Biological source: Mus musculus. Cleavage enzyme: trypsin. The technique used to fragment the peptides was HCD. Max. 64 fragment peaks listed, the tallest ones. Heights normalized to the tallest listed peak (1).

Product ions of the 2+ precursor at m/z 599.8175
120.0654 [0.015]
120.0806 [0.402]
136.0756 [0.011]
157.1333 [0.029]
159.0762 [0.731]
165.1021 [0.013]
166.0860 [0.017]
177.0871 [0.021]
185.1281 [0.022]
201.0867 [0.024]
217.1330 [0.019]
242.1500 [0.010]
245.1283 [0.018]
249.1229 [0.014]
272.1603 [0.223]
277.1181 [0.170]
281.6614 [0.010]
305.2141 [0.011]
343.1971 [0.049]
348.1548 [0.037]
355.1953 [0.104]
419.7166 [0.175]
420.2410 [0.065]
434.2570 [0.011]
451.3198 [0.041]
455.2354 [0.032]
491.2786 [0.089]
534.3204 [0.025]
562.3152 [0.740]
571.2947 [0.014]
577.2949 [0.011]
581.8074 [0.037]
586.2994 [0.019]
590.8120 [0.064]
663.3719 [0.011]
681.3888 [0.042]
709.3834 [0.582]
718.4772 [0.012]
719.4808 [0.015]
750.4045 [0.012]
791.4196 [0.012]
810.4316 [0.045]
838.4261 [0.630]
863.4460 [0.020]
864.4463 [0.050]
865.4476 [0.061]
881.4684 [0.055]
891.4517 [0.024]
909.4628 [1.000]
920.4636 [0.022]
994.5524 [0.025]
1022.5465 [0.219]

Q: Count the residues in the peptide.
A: It has 9 residues.

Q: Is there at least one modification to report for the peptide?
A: Yes. Modification list: a TMTpro tag on the N-terminus.

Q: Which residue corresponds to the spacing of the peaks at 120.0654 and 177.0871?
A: Difference 57.0217, in line with glycine (G) (residue mass 57.0215).

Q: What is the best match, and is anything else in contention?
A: (+304.21)-DAAFEALGT
Chance of being right: 0.99

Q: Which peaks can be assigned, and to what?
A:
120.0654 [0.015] y1
120.0806 [0.402] imm(F)
136.0756 [0.011] ?
157.1333 [0.029] int(AL-CO)
159.0762 [0.731] y2-H2O
165.1021 [0.013] ?
166.0860 [0.017] ?
177.0871 [0.021] y2
185.1281 [0.022] int(AL)
201.0867 [0.024] int(EA)
217.1330 [0.019] ?
242.1500 [0.010] int(ALG)
245.1283 [0.018] ?
249.1229 [0.014] int(FE-CO)
272.1603 [0.223] y3-H2O
277.1181 [0.170] int(FE)
281.6614 [0.010] ?
305.2141 [0.011] tag ion
343.1971 [0.049] y4-H2O
348.1548 [0.037] int(AFE)
355.1953 [0.104] ?
419.7166 [0.175] ?
420.2410 [0.065] b1
434.2570 [0.011] ?
451.3198 [0.041] ?
455.2354 [0.032] ?
491.2786 [0.089] b2
534.3204 [0.025] a3
562.3152 [0.740] b3
571.2947 [0.014] ?
577.2949 [0.011] ?
581.8074 [0.037] ?
586.2994 [0.019] ?
590.8120 [0.064] p-H2O(2+)
663.3719 [0.011] ?
681.3888 [0.042] a4
709.3834 [0.582] b4
718.4772 [0.012] ?
719.4808 [0.015] ?
750.4045 [0.012] ?
791.4196 [0.012] ?
810.4316 [0.045] a5
838.4261 [0.630] b5
863.4460 [0.020] ?
864.4463 [0.050] ?
865.4476 [0.061] ?
881.4684 [0.055] a6
891.4517 [0.024] b6-H2O
909.4628 [1.000] b6
920.4636 [0.022] ?
994.5524 [0.025] a7
1022.5465 [0.219] b7

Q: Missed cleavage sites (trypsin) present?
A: The peptide contains none.

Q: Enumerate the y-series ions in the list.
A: y1 and y2.

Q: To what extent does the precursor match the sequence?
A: Theory gives m/z 599.8174; the error is then +0.2 ppm.

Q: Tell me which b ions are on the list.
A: b1, b2, b3, b4, b5, b6 and b7.